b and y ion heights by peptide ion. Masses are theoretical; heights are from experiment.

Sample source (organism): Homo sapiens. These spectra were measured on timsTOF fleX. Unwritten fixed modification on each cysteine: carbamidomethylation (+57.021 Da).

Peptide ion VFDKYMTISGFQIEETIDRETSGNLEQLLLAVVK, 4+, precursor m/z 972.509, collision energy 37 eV
(416.287,748) (y(4))
(506.824,641) (y(9)²⁺)
(529.371,815) (y(5))
(543.270,1000) (b(9)²⁺)
(571.781,680) (b(10)²⁺)
(620.387,495) (y(11)²⁺)
(642.455,495) (y(6))
(648.898,631) (y(12)²⁺)
(653.329,515) (b(5))
(692.414,388) (y(13)²⁺)
(709.345,612) (b(12)²⁺)
(755.539,612) (y(7))
(765.887,641) (b(13)²⁺)
(784.370,369) (b(6))
(830.408,631) (b(14)²⁺)
(883.598,835) (y(8))
(885.417,447) (b(7))
(885.510,553) (y(16)²⁺)
(943.023,854) (y(17)²⁺)
(998.502,87) (b(8))
(1012.640,573) (y(9))
(1050.089,369) (y(19)²⁺)
(1085.534,301) (b(9))
(1114.610,708) (y(20)²⁺)
(1125.724,87) (y(10))
(1142.555,301) (b(10))
(1179.132,379) (y(21)²⁺)
(1202.080,291) (b(20)²⁺)
(1289.623,107) (b(11))
(1417.682,583) (b(12))
(1530.766,408) (b(13))

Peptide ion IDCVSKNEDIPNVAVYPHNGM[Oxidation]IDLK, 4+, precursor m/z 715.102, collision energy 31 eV
(389.149,833) (b(3))
(520.763,1000) (y(9)²⁺)
(531.232,875) (b(9)²⁺)
(687.348,844) (y(12)²⁺)
(692.365,125) (y(6))
(693.322,479) (b(12)²⁺)
(736.882,833) (y(13)²⁺)
(742.856,583) (b(13)²⁺)
(793.903,458) (y(14)²⁺)
(806.408,115) (y(7))
(817.387,333) (b(7))
(842.430,781) (y(15)²⁺)
(946.430,604) (b(8))
(1026.496,656) (b(18)²⁺)
(1040.519,396) (y(9))
(1061.457,250) (b(9))
(1078.028,635) (y(19)²⁺)
(1174.541,94) (b(10))
(1203.583,479) (y(10))
(1302.651,625) (y(11))

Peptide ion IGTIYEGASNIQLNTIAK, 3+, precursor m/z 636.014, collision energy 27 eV
(385.245,929) (b(4))
(432.282,595) (y(4))
(450.779,1000) (y(8)²⁺)
(546.325,345) (y(5))
(548.308,536) (b(5))
(615.346,107) (y(12)²⁺)
(659.409,583) (y(6))
(734.372,393) (b(7))
(787.467,560) (y(7))
(805.409,322) (b(8))
(900.551,131) (y(8))
(1006.484,774) (b(10))
(1119.568,250) (b(11))

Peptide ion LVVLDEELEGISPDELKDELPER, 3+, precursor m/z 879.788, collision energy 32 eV
(312.228,264) (b(3))
(425.312,258) (b(4))
(443.735,374) (y(7)²⁺)
(514.298,337) (y(4))
(540.339,233) (b(5))
(643.341,356) (y(5))
(669.382,294) (b(6))
(670.838,626) (y(11)²⁺)
(714.354,1000) (y(12)²⁺)
(758.368,129) (y(6))
(798.424,411) (b(7))
(799.407,374) (y(14)²⁺)
(863.928,472) (y(15)²⁺)
(886.463,294) (y(7))
(911.508,301) (b(8))
(984.992,503) (y(17)²⁺)
(1040.551,497) (b(9))
(1049.513,276) (y(18)²⁺)
(1097.573,203) (b(10))
(1107.026,479) (y(19)²⁺)
(1163.568,368) (y(20)²⁺)
(1210.656,288) (b(11))
(1213.103,319) (y(21)²⁺)
(1243.616,405) (y(10))